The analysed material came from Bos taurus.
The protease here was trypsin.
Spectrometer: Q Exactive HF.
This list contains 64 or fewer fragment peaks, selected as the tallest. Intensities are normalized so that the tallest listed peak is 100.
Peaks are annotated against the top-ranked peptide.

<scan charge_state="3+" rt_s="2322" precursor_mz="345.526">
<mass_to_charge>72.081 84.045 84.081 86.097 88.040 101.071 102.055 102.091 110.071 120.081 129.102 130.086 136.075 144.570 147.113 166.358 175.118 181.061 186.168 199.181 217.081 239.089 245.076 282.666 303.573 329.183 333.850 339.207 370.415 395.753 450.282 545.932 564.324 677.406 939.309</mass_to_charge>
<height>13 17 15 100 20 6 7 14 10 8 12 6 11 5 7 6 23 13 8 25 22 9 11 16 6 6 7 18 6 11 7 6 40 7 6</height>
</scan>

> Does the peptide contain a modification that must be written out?
No, there is none to report.

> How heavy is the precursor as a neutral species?
1033.556 Da, calculated as (m/z − 1.00728) × 3.

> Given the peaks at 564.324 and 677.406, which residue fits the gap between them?
That is a gap of 113.082, so it matches leucine or isoleucine (L/I) (residue mass 113.084).

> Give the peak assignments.
84.045: immonium E-H2O, 84.081: immonium K-NH3, 86.097: immonium L/I, 88.040: a1+, 102.055: immonium E, 120.081: immonium F, 175.118: y1+, 217.081: a2+, 245.076: b2+, 282.666: y4++, 339.207: y5++, 395.753: y6++, 450.282: y3+, 564.324: y4+, 677.406: y5+

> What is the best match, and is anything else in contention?
DELINFKR (secure)